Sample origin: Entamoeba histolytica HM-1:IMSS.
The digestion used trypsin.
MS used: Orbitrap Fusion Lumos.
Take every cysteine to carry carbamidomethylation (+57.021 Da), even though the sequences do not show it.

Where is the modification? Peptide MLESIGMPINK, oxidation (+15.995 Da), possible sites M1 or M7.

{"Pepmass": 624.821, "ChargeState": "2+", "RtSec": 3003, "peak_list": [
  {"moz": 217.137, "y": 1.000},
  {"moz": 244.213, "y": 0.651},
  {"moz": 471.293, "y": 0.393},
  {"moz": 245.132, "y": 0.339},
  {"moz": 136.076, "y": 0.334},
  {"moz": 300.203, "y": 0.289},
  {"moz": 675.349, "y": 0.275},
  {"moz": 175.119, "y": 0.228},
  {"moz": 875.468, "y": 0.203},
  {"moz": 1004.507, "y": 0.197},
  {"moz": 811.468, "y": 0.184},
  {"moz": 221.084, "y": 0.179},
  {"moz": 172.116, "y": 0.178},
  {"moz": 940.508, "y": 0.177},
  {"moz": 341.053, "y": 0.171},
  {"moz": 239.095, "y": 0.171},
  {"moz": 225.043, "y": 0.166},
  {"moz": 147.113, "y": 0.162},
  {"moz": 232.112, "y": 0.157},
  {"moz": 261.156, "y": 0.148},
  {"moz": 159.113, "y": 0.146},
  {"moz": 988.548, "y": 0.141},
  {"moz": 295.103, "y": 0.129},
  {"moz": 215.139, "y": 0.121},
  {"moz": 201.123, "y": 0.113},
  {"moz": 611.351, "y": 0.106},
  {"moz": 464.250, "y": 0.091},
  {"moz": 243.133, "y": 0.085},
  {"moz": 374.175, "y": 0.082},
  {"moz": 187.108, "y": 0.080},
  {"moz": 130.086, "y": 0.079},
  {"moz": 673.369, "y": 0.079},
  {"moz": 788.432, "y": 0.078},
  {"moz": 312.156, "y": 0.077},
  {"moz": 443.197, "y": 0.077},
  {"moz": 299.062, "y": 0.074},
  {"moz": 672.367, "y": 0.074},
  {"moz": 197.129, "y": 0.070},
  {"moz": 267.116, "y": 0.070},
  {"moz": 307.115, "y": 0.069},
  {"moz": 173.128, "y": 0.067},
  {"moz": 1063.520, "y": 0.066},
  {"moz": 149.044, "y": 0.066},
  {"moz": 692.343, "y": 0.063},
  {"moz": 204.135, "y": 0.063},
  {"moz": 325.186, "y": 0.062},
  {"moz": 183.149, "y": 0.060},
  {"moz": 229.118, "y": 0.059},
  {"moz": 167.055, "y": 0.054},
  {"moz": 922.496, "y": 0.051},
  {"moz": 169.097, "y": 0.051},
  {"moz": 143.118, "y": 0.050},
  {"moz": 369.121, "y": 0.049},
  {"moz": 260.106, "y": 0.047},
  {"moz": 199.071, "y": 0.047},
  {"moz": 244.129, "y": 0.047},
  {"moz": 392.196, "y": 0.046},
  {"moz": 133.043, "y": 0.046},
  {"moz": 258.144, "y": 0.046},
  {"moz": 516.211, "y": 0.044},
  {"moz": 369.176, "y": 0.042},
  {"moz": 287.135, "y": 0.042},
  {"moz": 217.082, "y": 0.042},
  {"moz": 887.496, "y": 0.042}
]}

The fragment evidence, b2 at 245.132, y6 at 675.349 and y8 at 875.468, agrees with M7 but not with M1. Position of the modification: M7. Written out: MLESIGM[Oxidation]PINK.

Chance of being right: 0.99
Assignments:
  147.11 y1
  261.16 y2
  471.29 y4
  675.35 y6
  788.43 y7
  875.47 y8
  1004.51 y9
  245.13 b2
  374.18 b3
  130.09 y1-NH3
  244.13 y2-NH3
  611.35 y6-CH4SO
  811.47 y8-CH4SO
  940.51 y9-CH4SO
  443.20 b4-H2O
  217.14 a2
  258.14 int(SIG)
  325.19 int(PIN)